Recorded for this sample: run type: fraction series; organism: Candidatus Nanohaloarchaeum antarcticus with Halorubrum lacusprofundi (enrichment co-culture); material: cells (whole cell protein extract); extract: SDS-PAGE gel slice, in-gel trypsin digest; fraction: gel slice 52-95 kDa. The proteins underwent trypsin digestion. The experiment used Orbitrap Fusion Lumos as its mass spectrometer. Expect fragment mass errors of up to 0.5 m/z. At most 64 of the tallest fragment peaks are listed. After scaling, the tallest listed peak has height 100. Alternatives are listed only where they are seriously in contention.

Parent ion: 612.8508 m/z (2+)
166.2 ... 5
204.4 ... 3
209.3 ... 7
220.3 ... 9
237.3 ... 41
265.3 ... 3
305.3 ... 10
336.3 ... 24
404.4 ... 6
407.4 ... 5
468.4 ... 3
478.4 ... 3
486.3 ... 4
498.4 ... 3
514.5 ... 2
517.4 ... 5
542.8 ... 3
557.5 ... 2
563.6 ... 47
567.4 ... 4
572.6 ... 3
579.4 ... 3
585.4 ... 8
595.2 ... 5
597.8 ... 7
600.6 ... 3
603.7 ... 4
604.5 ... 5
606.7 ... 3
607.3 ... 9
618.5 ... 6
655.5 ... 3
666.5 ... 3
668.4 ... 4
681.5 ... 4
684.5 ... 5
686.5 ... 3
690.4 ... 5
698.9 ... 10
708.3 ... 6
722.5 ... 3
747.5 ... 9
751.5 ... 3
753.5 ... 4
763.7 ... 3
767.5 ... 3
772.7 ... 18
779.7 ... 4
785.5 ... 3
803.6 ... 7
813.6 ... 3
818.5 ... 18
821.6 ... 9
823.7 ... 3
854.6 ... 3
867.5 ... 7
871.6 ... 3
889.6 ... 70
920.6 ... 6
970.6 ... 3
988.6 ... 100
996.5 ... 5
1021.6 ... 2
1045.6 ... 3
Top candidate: VHVAAETLVTGK
Confidence: confident
Elemental formula: C54H93N15O17
Precursor mass error: -0.3 ppm
Cleavages seen: 10 of 11
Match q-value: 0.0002
Peak annotations: 988.6 (y10), 889.6 (y9), 563.6 (y11(2+)), 237.3 (b2), 336.3 (b3), 818.5 (y8), 305.3 (y3), 607.3 (b6), 821.6 (b8), 747.5 (y7), 220.3 (b2-NH3), 209.3 (a2), 803.6 (b8-H2O), 920.6 (b9), 618.5 (y6), 404.4 (y4), 517.4 (y5), 407.4 (b4), 690.4 (b7-H2O), 478.4 (b5), 970.6 (y10-H2O), 871.6 (y9-H2O), 579.4 (a6), 1021.6 (b10)